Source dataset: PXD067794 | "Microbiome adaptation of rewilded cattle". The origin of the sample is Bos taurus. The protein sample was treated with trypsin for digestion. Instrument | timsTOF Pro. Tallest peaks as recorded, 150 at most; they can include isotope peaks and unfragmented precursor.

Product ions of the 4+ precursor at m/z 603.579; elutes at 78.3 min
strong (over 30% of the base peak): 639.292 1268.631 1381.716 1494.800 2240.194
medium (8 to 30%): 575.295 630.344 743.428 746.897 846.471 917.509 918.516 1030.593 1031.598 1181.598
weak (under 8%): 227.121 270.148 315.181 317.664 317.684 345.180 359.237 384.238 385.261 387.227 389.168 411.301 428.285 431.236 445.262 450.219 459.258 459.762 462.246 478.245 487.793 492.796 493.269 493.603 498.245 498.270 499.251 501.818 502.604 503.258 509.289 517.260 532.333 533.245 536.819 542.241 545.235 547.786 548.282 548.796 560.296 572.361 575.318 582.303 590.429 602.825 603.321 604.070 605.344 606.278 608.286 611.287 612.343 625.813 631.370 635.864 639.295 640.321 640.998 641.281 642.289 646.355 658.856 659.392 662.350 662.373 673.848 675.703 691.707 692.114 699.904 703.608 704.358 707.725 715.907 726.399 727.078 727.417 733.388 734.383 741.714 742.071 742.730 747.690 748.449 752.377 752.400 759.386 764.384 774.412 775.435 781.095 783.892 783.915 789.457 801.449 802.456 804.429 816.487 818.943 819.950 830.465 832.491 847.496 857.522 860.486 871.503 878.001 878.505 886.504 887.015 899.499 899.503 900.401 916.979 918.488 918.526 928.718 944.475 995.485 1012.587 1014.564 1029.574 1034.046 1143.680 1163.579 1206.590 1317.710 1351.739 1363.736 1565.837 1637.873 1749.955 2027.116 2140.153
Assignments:
387.227  ISSV internal
389.168  SSVD internal
459.258  b9++
542.241  y4+
547.786  y9++
575.295  y5-CH4SO+
582.303  y10-H2O++
625.813  y11-H2O++
639.292  y5+
662.350  b6+
699.904  b14-H2O++
752.377  y6+
774.412  y14-H2O++
775.435  b7+
818.943  y15++
830.465  b16++
846.471  b8+
878.001  b17-H2O++
878.505  b17-H2O++ isotope
887.015  b17++
899.503  b9-H2O+
917.509  b9+
918.516  b9+ isotope
1012.587  b10-H2O+
1030.593  b10+
1031.598  b10+ isotope
1143.680  b11+
1163.579  y10-H2O+
1181.598  y10+
1268.631  y11+
1317.710  y12-CH4SO+
1381.716  y12+
1494.800  y13+
1565.837  y14+
1749.955  y16+
2140.153  y19+
Candidates:
* AVTDKFLAAIISSVDKIPYGM[+15.9949]R, probability 99%
Modifications: oxidation on M21 | Calculated mass: 2410.2930 Da | Bonds covered: 12 of 21 | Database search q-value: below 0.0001 | Observed mass: 2410.287 Da